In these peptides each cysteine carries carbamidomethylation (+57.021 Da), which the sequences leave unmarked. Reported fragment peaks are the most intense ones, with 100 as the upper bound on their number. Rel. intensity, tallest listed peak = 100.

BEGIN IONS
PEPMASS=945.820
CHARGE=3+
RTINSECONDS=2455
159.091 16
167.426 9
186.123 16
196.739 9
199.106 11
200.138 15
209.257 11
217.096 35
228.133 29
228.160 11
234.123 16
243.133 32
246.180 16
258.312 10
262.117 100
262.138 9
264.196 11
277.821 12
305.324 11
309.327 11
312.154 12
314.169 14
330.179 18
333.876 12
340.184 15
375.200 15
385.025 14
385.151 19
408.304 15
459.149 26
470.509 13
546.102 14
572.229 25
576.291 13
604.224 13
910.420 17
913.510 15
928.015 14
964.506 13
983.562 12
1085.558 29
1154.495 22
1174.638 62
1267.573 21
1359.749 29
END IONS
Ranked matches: {"FNLEAFNNNLDAIGKPLAENLKFDK": "90%"}
Modifications: none
Formula: C129H199N33O39
Calculated monoisotopic mass: 2834.4603 Da
Matched intensity: 30%
Taxon: Flavobacterium johnsoniae
Neutral mass: 2834.438 Da
Matched peaks:
- 262.12: b2
- 1174.64: y10
- 1359.75: y12
- 234.12: a2
- 375.20: b3
- 314.17: internal LEA
- 964.51: y8
- 262.14: y2

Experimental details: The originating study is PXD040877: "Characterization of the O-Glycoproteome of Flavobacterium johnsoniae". The sample originates from Flavobacterium johnsoniae UW101. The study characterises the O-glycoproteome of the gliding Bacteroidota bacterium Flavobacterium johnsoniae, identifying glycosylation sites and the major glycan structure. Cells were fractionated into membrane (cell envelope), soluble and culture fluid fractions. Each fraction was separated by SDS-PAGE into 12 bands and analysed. Experimental condition: strain: UW101; material: soluble fraction; extract: SDS-PAGE gel bands, trypsin digest. The digesting enzyme was trypsin. These spectra were measured on Orbitrap Fusion Lumos.